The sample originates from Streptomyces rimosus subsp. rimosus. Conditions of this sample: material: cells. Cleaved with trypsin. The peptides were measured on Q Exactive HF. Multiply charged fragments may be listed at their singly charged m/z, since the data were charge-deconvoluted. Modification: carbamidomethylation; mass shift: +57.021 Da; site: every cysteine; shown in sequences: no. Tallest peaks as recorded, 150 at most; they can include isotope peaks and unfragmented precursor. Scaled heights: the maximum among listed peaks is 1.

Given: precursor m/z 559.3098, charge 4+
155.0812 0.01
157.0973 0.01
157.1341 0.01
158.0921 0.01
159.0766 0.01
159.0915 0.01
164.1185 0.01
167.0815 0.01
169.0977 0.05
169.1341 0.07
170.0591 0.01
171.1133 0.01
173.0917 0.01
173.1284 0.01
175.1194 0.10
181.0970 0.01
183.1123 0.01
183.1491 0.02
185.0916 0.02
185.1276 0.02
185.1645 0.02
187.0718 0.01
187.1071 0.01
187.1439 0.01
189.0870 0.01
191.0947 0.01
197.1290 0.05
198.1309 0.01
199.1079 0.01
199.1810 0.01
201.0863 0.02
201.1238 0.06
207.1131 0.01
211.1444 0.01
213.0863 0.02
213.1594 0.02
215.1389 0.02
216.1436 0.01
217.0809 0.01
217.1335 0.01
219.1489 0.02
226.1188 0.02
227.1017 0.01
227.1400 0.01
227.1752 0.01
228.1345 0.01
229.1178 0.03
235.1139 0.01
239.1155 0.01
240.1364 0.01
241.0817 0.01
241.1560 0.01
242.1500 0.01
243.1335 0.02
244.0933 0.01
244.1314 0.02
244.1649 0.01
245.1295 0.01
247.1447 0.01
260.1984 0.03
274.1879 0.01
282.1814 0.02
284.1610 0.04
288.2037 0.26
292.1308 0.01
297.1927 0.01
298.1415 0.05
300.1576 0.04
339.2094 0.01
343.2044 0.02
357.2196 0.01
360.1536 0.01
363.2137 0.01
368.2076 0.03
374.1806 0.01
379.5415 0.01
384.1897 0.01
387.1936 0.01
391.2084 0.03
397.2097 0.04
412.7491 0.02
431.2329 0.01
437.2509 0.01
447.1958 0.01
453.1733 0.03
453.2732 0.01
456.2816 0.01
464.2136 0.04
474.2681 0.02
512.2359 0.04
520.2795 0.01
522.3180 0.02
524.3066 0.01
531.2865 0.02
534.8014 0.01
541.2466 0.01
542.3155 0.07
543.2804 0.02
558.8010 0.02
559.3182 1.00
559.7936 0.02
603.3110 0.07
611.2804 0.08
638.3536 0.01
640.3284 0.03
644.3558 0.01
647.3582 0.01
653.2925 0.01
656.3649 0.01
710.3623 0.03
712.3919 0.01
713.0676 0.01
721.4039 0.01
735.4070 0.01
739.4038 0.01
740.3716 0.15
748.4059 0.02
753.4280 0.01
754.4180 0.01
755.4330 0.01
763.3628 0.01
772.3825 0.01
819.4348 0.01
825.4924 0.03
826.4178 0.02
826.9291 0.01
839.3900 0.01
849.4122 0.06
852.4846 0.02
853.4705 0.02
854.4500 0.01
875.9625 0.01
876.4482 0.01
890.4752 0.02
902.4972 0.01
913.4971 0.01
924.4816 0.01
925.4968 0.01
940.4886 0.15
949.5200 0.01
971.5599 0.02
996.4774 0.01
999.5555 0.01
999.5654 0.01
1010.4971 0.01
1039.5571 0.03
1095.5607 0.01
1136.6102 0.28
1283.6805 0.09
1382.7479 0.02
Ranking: {"VPAEVDKIVFPVSIHEADLR": "high, 99%"}
Mods: none | Chemical formula: C102H164N26O30 | Calculated mass: 2233.2107 Da | Mass error: -0.3 ppm | Intensity explained: 45% | Cleavages seen: 15 of 19 | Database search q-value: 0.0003 | Organism: Streptomyces rimosus | Order taken from the database: V5-K7, S13-I14, A17-D18
Peak identities: y10 (1136.61); y2 (288.20); y6 (740.37); y8 (940.49); y1 (175.12); y11 (1283.68); a2 (169.13); y5 (603.31); SI internal (201.12); PA internal (169.10); b2 (197.13); PAE internal (298.14); AEV internal (300.16); b4 (397.21); PVS internal (284.16); PAEVD internal (512.24); EV internal (229.12); PAEVDK internal (640.33); HEAD internal (453.17); y9 (1039.56); y4 (474.27); DK internal (244.13); VF-CO internal (219.15); b8 (852.48); IV-CO internal (185.16); AE internal (201.09); y12 (1382.75); IV internal (213.16); SI-H2O internal (183.11); FP-CO internal (217.13); SI-CO internal (173.13); FP internal (245.13); y10^3 (379.54); AE-CO internal (173.09); y1-NH3 (158.09); AD-CO internal (159.08); y9^2 (520.28); y17^3 (656.36); b7 (739.40); VSIH internal (437.25); FPVS internal (431.23); VDKI internal (456.28); VS internal (187.11); VF internal (247.14); AD internal (187.07); b2 iso1 (198.13); y19^3 (712.39)